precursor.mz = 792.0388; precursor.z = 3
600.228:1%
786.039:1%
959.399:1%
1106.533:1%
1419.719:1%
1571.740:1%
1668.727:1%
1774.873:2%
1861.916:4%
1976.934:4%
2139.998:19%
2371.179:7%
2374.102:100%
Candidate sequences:
* YAYDSAFHPDTGEK[+86.0368]M[+15.9949]TLIGR [0.35]
Precursor neutral mass: 2373.095 Da
Labelled peaks: 2374.102 = prec, 2139.998 = y18, 1861.916 = y16, 1976.934 = y17, 1774.873 = y15, 600.228 = b5, 786.039 = prec-H2O+++, 1419.719 = y12, 1668.727 = b14

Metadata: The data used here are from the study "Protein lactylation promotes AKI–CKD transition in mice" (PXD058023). The sample originates from Mus musculus. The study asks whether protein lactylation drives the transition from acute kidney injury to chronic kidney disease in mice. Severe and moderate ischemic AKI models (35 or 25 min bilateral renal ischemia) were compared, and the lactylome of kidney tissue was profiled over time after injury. Conditions of this sample: material: kidney. The peptides come from proteins digested with trypsin. The peptides were measured on timsTOF Pro. The software merged each recognised isotope cluster into one peak at charge 1.